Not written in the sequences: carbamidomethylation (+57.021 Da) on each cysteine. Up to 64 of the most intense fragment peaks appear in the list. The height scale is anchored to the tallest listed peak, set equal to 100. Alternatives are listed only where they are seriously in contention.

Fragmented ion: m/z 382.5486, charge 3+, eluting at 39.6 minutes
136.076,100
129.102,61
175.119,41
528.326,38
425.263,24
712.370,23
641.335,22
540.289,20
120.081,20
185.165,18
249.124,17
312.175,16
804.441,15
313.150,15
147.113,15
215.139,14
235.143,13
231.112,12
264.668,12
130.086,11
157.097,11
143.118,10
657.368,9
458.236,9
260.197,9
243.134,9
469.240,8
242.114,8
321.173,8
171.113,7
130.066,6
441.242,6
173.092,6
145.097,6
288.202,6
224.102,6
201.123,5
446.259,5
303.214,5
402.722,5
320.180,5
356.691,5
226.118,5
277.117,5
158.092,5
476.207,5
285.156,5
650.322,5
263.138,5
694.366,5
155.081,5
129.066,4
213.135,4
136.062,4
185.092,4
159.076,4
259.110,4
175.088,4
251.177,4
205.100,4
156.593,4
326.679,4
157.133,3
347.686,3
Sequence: VLEFEPQKR, secure
Molecular formula: C52H84N14O15 | Precursor error: -0.1 ppm | Bonds covered: 5 of 8 | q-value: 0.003 | Protein's organism: Cupriavidus metallidurans | Order not shown by the fragments: V1-E3, P6-Q7
Interpreted peaks: 175.12 = y1; 528.33 = y4; 120.08 = imm(F); 185.17 = a2; 804.44 = y6; 264.67 = y4²⁺; 657.37 = y5; 458.24 = y7-H2O²⁺; 303.21 = y2; 402.72 = y6²⁺; 320.18 = y5-H2O²⁺; 158.09 = y1-NH3

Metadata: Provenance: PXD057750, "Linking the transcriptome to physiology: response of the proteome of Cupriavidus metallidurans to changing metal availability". The biological source of the sample is Cupriavidus metallidurans CH34. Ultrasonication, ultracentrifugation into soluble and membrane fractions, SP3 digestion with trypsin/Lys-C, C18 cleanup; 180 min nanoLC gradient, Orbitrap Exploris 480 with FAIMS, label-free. Recorded for this sample: medium: Tris-buffered mineral salt medium with sodium gluconate. The proteins had been digested by trypsin. MS instrument: Orbitrap Exploris 480 | fragmentation: HCD.